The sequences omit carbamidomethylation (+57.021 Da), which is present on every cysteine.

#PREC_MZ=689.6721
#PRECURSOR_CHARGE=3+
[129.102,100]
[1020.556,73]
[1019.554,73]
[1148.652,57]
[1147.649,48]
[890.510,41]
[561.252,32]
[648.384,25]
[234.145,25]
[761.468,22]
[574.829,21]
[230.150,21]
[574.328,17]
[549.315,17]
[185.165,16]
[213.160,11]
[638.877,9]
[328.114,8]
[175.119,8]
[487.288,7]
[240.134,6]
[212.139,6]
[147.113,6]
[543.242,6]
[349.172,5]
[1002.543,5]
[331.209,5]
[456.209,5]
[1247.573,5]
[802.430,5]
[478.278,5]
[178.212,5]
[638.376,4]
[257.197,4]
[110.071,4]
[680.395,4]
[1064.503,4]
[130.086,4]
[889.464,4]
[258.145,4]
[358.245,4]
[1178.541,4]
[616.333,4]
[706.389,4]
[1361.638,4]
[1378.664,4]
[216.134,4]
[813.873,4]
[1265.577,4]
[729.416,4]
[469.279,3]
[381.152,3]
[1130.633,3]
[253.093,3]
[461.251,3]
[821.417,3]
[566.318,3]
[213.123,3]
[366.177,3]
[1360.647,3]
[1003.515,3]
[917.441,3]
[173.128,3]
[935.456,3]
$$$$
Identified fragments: 147.113 y1; 234.145 y2; 349.172 y3; 561.252 y5; 802.430 y7; 889.464 y8; 1003.515 y9; 813.873 y14++; 213.160 b2; 706.389 b6; 821.417 b7; 935.456 b8; 1064.503 b9; 1178.541 b10; 1265.577 b11; 1378.664 b12; 917.441 b16++; 129.102 y1-H2O; 130.086 y1-NH3; 216.134 y2-H2O; 543.242 y5-H2O; 1247.573 b11-H2O; 1360.647 b12-H2O; 185.165 a2; 328.114 int. PDD; 366.177 int. LDH; 381.152 int. DHQ; 456.209 int. KPDD; 110.071 imm(H); 1361.638 b12-H2O M+1
Candidate peptides:
* VLLDHQN(deam)NENSIKPDDSK: medium, 65%
* VLLDHQNN(deam)ENSIKPDDSK: very low, 35%
Neutral mass: 2065.994 Da

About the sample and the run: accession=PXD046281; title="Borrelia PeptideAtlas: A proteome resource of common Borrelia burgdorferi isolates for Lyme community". Organism(s): Borreliella burgdorferi. Recorded for this sample: run type: fraction series; strain: B31-5A4; extract: total proteome, high pH reversed-phase fractionation; fraction: fraction 7.